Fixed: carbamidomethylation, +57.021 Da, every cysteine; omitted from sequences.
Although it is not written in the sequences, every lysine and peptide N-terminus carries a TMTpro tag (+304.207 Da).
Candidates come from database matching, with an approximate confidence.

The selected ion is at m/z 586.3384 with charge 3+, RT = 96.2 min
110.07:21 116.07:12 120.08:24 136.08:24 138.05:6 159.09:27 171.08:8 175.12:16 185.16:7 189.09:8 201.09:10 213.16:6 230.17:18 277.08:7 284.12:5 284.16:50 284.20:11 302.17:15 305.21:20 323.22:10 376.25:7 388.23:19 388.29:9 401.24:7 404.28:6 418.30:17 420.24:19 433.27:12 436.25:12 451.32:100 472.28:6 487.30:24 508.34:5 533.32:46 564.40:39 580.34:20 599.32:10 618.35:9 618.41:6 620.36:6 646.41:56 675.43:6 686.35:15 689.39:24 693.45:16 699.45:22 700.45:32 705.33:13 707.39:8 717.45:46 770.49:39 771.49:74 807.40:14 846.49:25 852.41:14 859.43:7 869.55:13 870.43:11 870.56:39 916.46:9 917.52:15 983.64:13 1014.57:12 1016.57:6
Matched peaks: y1+ +K at 451.32; y2+ +I at 564.40; y3+ +E at 693.45; b1+ +D at 420.24; b2+ +L at 533.32; b3+ +I at 646.41; b4+ +A at 717.45; b5+ +E at 846.49; b6+ +A at 917.52; y3-H2O+ at 675.43; a3+ at 618.41; whole tag at 305.21
Best candidate: DLIAEAM[Oxidation]EIK (99%)
Calculated monoisotopic mass: 1755.9938 Da; Backbone bonds with an ion: 9 of 9; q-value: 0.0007; From protein: Serine/threonine-protein kinase 3 (Stk3, Q9JI10); Location: 289-298; Precursor neutral mass: 1755.993 Da

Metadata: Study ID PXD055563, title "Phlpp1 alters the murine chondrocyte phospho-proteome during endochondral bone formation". Organism of origin: Mus musculus. The sample: material: chondrocytes; extract: total protein (unenriched); fraction: 10. Enzymatic digestion was performed using trypsin. Run on Orbitrap Fusion Lumos.